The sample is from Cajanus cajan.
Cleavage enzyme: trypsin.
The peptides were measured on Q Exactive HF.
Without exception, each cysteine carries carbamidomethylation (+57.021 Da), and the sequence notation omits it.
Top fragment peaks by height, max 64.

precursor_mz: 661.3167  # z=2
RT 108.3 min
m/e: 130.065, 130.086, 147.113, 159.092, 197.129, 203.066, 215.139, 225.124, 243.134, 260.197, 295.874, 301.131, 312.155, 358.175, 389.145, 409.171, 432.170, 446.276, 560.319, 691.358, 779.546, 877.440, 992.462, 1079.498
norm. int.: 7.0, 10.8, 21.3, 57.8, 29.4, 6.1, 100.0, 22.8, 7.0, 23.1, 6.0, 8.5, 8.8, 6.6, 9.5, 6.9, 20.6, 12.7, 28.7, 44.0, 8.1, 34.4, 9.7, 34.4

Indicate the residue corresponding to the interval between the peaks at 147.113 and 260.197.
Peak-to-peak difference 113.084; matches leucine or isoleucine (L/I), residue mass 113.084.

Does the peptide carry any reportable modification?
No modifications to list.

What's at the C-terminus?
It is lysine (K).

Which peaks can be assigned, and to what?
130.086 -> y1-NH3+ | 147.113 -> y1+ | 159.092 -> immonium W | 203.066 -> internal SD | 215.139 -> a2+ | 225.124 -> b2-H2O+ | 243.134 -> b2+ | 260.197 -> y2+ | 301.131 -> internal NW | 312.155 -> b3-H2O+ | 389.145 -> internal SDW | 432.170 -> internal WMN | 446.276 -> y3+ | 560.319 -> y4+ | 691.358 -> y5+ | 877.440 -> y6+ | 992.462 -> y7+ | 1079.498 -> y8+

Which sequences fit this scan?
ELSDWMNWLK
Probability: 0.99

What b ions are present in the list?
b2.

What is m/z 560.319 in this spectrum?
Ion: y4+. m/z: 560.319. Corresponds to the last 4 residues (NWLK), charge 1+.